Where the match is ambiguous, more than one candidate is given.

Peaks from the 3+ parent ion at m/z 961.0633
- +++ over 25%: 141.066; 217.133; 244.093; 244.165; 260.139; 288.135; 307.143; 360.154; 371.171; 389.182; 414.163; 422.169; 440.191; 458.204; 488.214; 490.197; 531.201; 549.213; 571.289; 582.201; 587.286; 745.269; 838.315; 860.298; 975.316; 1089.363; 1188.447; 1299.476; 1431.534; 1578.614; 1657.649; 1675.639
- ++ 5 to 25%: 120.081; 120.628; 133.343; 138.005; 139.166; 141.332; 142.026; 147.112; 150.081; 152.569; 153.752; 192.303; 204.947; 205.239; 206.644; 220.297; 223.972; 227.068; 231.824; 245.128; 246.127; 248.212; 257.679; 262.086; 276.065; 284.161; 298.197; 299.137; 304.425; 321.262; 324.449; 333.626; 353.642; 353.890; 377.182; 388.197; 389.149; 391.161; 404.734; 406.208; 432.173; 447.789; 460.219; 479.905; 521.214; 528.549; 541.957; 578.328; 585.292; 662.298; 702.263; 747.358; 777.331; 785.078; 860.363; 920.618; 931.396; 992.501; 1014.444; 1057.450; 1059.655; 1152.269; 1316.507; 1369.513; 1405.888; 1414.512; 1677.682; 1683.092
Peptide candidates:
1. [Carbamyl]-PFTC[Carbamidomethyl]LDGSATIPFDQVNDDYC[Carbamidomethyl]DC[Carbamidomethyl]K, 99%
Formula: C121H177N31O45S3
Monoisotopic mass: 2880.1677 Da
From protein: Glucosidase 2 subunit beta (PRKCSH, P14314)
Residues: 36-59
Species: Homo sapiens
Interpreted peaks: 141.066 (b1), 1675.639 (y13), 1089.363 (y8), 288.135 (b2), 307.143 (y2), 389.182 (b3), 371.171 (b3-H2O), 488.214 (internal PFDQ), 360.154 (internal PFD), 217.133 (internal PF-CO), 975.316 (y7), 838.315 (y13²⁺), 531.201 (b4-H2O), 582.201 (y4), 745.269 (y5), 549.213 (b4), 1431.534 (y11), 490.197 (internal TC[Carbamidomethyl]LD), 1188.447 (y9), 422.169 (y3), 1299.476 (y10-NH3), 860.298 (y6), 1578.614 (y12), 260.139 (a2), 244.093 (internal DQ), 587.286 (internal PFDQV), 1657.649 (y13-H2O), 245.128 (internal PF), 389.149 (internal C[Carbamidomethyl]LD), 1316.507 (y10), 662.298 (b5), 391.161 (internal FDQ), 1414.512 (y11-NH3), 276.065 (internal C[Carbamidomethyl]D), 777.331 (b6), 262.086 (internal TC[Carbamidomethyl]), 120.081 (imm(F)), 147.112 (y1)

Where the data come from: The sample under study is from Homo sapiens. The sample: clinical group: histologically normal; time: adult; material: monocytes; extract: basic reversed-phase peptide fractionation; method: basic reversed-phase fractionation, LTQ Orbitrap Elite; fraction: 12. Proteolysis was carried out with trypsin. Fragmentation technique: HCD.